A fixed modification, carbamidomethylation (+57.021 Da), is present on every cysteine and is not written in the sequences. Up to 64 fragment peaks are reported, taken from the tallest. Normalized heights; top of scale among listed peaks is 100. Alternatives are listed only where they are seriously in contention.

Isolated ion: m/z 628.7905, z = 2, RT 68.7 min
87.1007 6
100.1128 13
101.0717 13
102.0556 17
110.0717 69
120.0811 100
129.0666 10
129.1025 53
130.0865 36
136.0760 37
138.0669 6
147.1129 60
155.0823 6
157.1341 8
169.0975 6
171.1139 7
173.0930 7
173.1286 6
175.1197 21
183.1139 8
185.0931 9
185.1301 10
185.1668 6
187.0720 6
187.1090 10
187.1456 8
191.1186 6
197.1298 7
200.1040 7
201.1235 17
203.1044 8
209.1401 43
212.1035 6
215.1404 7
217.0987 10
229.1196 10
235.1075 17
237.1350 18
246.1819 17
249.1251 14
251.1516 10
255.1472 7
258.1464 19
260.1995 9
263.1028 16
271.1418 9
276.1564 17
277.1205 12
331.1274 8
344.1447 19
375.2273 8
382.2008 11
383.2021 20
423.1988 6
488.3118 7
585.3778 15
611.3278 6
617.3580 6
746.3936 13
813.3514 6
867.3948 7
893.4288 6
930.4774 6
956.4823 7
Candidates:
- FDTM(ox)EELVEK	99%
Mods: oxidation on M4
Chemical formula: C54H85N11O21S
Calculated monoisotopic mass: 1255.5642 Da
Precursor mass error: +1.8 ppm
Cleavages seen: 8 of 9
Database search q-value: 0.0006
From protein: Aldehyde dehydrogenase domain-containing protein (alh-1, Q20780)
Location: 420-429
Observed mass: 1255.566 Da
Order not fixed by the main ion series: F1-D2
Assignments: y1 (147.1129), y2 (276.1564), y3 (375.2273), y4 (488.3118), y5 (617.3580), y6 (746.3936), y7 (893.4288), b2 (263.1028), y1-18 (129.1025), y1-17 (130.0865), y2-18 (258.1464), y8-64 (930.4774), a2 (235.1075), imm(E) (102.0556), imm(F) (120.0811)

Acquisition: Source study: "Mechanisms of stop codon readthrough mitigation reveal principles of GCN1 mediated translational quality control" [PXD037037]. Organisms in this study: Caenorhabditis elegans and Homo sapiens. Enzyme: trypsin. The spectra come from Q Exactive HF, and fragmentation was by HCD.